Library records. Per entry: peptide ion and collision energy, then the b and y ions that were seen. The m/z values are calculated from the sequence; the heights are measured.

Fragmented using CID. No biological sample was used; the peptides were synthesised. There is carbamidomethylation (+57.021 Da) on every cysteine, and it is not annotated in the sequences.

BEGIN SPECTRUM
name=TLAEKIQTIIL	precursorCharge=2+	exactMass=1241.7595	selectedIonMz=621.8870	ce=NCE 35
215.1390;500 = b2,
245.1860;2100 = y2,
286.1761;100 = b3,
328.7025;300 = b6++,
358.2700;200 = y3,
415.2187;400 = b4,
443.2556;200 = b8++,
459.3177;600 = y4,
499.7977;6201 = b9++,
514.8212;200 = y9++,
543.3137;900 = b5,
556.3397;10000 = b10++,
571.3632;200 = y10++,
587.3763;300 = y5,
656.3978;600 = b6,
700.4603;100 = y6,
784.4564;1400 = b7,
828.5553;200 = y7,
885.5040;700 = b8,
957.5979;300 = y8,
998.5881;5601 = b9,
1028.6350;1100 = y9,
1111.6721;300 = b10
END SPECTRUM

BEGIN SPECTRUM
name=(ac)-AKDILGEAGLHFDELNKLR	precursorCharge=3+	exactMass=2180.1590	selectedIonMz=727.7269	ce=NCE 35
242.1499;200 = b2,
288.2030;100 = y2,
357.1768;1700 = b3,
416.2980;100 = y3,
470.2609;1899 = b4,
517.7851;300 = y8++,
530.3409;200 = y4,
574.3090;500 = b11++,
583.3450;600 = b5,
586.3146;1300 = y9++,
640.3665;100 = b6,
642.8566;100 = y10++,
643.4250;600 = y5,
647.8431;200 = b12++,
671.3673;500 = y11++,
705.3566;400 = b13++,
706.8859;2600 = y12++,
769.4091;400 = b7,
771.4072;900 = y13++,
772.4676;1000 = y6,
799.9179;10000 = y14++,
840.4462;100 = b8,
856.4600;9600 = y15++,
887.4945;800 = y7,
897.4677;200 = b9,
913.0020;4800 = y16++,
947.4889;200 = b17++,
970.5154;8701 = y17++,
1004.0309;300 = b18++,
1010.5517;200 = b10,
1034.5629;1300 = y8,
1171.6218;400 = y9
END SPECTRUM

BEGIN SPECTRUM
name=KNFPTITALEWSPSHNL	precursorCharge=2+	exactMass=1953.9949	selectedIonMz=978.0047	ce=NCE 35
383.2037;1200 = y3,
390.2136;1100 = b3,
437.2451;300 = b8++,
470.2358;800 = y4,
485.2249;200 = y8++,
541.7669;300 = y9++,
558.3084;100 = b10++,
567.2885;6602 = y5,
588.3140;300 = b5,
654.3206;6401 = y6,
684.3513;1000 = y12++,
694.8641;100 = b12++,
701.3981;2200 = b6,
734.8752;300 = y13++,
783.4016;1600 = y14++,
786.9065;300 = b14++,
802.4457;1600 = b7,
840.3999;5098 = y7,
855.4359;3701 = b15++,
856.9358;2200 = y15++,
873.4828;1700 = b8,
912.4574;10000 = b16++,
913.9572;3301 = y16++,
969.4424;6899 = y8,
986.5670;1600 = b9,
1082.5265;2800 = y9,
1115.6095;4500 = b10,
1153.5636;2700 = y10,
1254.6113;4800 = y11,
1301.6888;4700 = b11,
1367.6954;1300 = y12,
1388.7208;5698 = b12,
1468.7430;600 = y13,
1565.7958;4399 = y14,
1572.8057;600 = b14,
1712.8643;1200 = y15,
1826.9072;500 = y16
END SPECTRUM

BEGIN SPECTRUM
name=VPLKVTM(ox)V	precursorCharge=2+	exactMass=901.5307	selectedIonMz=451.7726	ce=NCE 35
197.1284;500 = b2,
265.1216;200 = y2,
310.2125;200 = b3,
353.7120;100 = y6++,
366.1693;200 = y3,
393.2331;3701 = b7++,
402.2384;10000 = y7++,
438.3075;200 = b4,
537.3759;200 = b5,
593.3327;400 = y5,
638.4236;200 = b6,
706.4167;1600 = y6,
785.4590;600 = b7,
803.4695;800 = y7
END SPECTRUM

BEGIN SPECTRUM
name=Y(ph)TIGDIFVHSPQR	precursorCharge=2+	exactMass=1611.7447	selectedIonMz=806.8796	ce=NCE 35
303.1775;400 = y2,
345.0846;900 = b2,
362.1985;200 = y6++,
400.2303;3501 = y3,
435.7327;1200 = y7++,
458.1687;700 = b3,
487.2623;7300 = y4,
492.2747;900 = y8++,
515.1901;500 = b4,
549.7881;600 = y9++,
578.2989;2900 = y10++,
607.2681;800 = b10++,
624.3212;10000 = y5,
630.2171;2200 = b5,
634.8409;5200 = y11++,
655.7945;1000 = b11++,
685.3647;2300 = y12++,
719.8238;1801 = b12++,
723.3896;7598 = y6,
743.3011;3799 = b6,
870.4581;8301 = y7,
890.3696;1500 = b7,
983.5421;5400 = y8,
989.4380;1400 = b8,
1098.5691;2000 = y9,
1126.4969;6001 = b9,
1155.5906;3999 = y10,
1213.5289;2500 = b10,
1268.6746;800 = y11,
1310.5817;400 = b11,
1369.7223;400 = y12,
1438.6403;1200 = b12
END SPECTRUM

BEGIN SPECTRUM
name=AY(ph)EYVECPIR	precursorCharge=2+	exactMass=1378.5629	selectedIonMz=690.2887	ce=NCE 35
288.2030;200 = y2,
315.0740;2300 = b2,
385.2558;3601 = y3,
387.2024;100 = y6++,
444.1166;3999 = b3,
545.2864;6201 = y4,
607.1800;3601 = b4,
654.7701;700 = y9++,
674.3290;10000 = y5,
706.2484;3601 = b5,
773.3975;4099 = y6,
835.2910;3101 = b6,
936.4608;3101 = y7,
995.3217;2200 = b7,
1065.5034;1899 = y8,
1205.4585;1500 = b9
END SPECTRUM

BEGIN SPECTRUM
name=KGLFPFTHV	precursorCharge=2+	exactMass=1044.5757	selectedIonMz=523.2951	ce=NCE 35
186.1237;200 = b2,
255.1452;2300 = y2,
299.2078;700 = b3,
345.7023;100 = b6++,
356.1928;900 = y3,
374.1949;100 = y6++,
430.7369;300 = y7++,
446.2762;5200 = b4,
459.2476;100 = y8++,
464.7556;10000 = b8++,
503.2613;600 = y4,
543.3289;100 = b5,
600.3140;8198 = y5,
690.3973;1100 = b6,
747.3824;3101 = y6,
791.4450;6899 = b7,
860.4665;1200 = y7,
917.4880;7002 = y8,
928.5040;1200 = b8
END SPECTRUM

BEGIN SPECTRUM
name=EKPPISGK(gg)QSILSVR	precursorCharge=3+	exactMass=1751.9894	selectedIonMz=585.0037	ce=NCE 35
361.2194;500 = y3,
474.3035;1400 = y4,
522.8116;200 = y8++,
551.3224;200 = y9++,
587.3875;100 = y5,
594.8384;500 = y10++,
640.3539;200 = b11++,
674.4196;800 = y6,
696.8959;100 = b12++,
699.9068;200 = y12++,
740.4119;300 = b13++,
748.4332;10000 = y13++,
802.4781;300 = y7
END SPECTRUM

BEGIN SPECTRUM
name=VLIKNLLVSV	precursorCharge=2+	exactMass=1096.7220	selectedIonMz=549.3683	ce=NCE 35
205.1183;4099 = y2,
213.1598;700 = b2,
304.1867;1100 = y3,
326.2438;400 = b3,
397.7786;400 = b7++,
417.2708;800 = y4,
443.2920;200 = y8++,
447.3128;2100 = b8++,
454.3388;100 = b4,
490.8288;4299 = b9++,
499.8340;200 = y9++,
568.3817;200 = b5,
644.3978;200 = y6,
681.4658;1200 = b6,
772.4927;600 = y7,
794.5499;2900 = b7,
885.5768;1700 = y8,
893.6182;10000 = b8,
980.6503;300 = b9
END SPECTRUM

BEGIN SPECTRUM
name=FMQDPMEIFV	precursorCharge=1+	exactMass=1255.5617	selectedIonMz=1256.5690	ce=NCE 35
522.2017;100 = b4,
735.3746;1300 = y6,
750.2949;300 = b6,
850.4015;300 = y7,
879.3375;2100 = b7,
978.4601;300 = y8,
992.4216;10000 = b8,
1139.4900;5000 = b9
END SPECTRUM

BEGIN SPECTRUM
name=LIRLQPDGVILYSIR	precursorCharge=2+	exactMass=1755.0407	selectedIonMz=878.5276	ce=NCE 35
375.2350;100 = y3,
383.2765;600 = b3,
496.3606;400 = b4,
538.2984;300 = y4,
553.3400;200 = b10++,
624.4191;800 = b5,
651.3824;300 = y5,
764.4665;800 = y6,
765.4435;800 = y13++,
821.9856;100 = y14++,
836.4988;9399 = b7,
863.5349;600 = y7,
893.5203;200 = b8,
920.5564;10000 = y8,
992.5887;800 = b9,
1035.5834;300 = y9,
1105.6729;1000 = b10,
1132.6361;3799 = y10,
1218.7568;900 = b11,
1260.6947;600 = y11,
1373.7787;1100 = y12,
1381.8202;400 = b12,
1468.8522;200 = b13,
1581.9363;500 = b14
END SPECTRUM

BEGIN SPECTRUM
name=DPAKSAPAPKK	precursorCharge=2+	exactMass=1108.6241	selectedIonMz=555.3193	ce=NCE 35
284.1241;300 = b3,
372.2605;400 = y3,
412.2191;200 = b4,
413.7609;300 = y8++,
449.2794;700 = y9++,
497.8058;10000 = y10++,
499.2511;300 = b5,
540.3504;600 = y5,
570.2882;100 = b6,
611.3875;200 = y6,
698.4196;1100 = y7,
738.3781;500 = b8,
826.5145;300 = y8,
963.5258;300 = b10
END SPECTRUM

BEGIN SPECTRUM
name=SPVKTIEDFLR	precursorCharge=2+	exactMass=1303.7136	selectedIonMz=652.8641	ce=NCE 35
284.1605;1600 = b3,
412.2554;1300 = b4,
435.2714;3301 = y3,
435.7320;800 = b8++,
511.2875;2700 = y8++,
513.3031;900 = b5,
550.2984;1500 = y4,
560.8217;1300 = y9++,
609.3481;1600 = y10++,
626.3872;800 = b6,
679.3409;1899 = y5,
755.4298;900 = b7,
792.4250;3101 = y6,
870.4567;1899 = b8,
893.4727;10000 = y7,
1017.5251;200 = b9,
1021.5677;3401 = y8,
1120.6361;700 = y9,
1130.6093;400 = b10
END SPECTRUM

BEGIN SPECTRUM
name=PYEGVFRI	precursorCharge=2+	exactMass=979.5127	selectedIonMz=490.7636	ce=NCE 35
261.1234;3201 = b2,
288.2030;400 = y2,
390.1660;2400 = b3,
425.2163;3000 = b7++,
435.2714;2100 = y3,
442.2372;300 = y7++,
447.1874;800 = b4,
534.3398;600 = y4,
546.2559;700 = b5,
591.3613;5400 = y5,
693.3243;200 = b6,
720.4039;10000 = y6,
883.4672;2000 = y7
END SPECTRUM